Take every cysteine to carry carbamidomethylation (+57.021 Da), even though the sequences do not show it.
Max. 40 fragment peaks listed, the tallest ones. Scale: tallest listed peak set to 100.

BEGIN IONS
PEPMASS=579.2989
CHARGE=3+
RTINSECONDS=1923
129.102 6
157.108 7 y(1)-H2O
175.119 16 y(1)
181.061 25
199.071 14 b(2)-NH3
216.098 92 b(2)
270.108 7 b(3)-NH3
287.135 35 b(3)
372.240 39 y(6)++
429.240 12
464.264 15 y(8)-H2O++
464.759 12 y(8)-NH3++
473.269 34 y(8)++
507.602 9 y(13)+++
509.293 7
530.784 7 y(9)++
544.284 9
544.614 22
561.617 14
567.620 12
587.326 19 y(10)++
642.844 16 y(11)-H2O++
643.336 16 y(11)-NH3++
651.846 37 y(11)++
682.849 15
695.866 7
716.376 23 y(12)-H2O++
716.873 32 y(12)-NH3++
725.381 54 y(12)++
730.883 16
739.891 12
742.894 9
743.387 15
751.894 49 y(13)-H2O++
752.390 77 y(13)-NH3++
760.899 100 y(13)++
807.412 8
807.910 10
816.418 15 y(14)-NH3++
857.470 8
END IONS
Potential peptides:
1) SQAFELDSDARRGKR [99%]
Modifications: none | Monoisotopic mass: 1734.8761 Da | Error: -0.7 ppm | Matched intensity: 78% | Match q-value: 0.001 | Measured neutral mass: 1734.875 Da

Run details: The proteins underwent trypsin digestion. Recorded with HCD fragmentation (instrument: Orbitrap Exploris 480).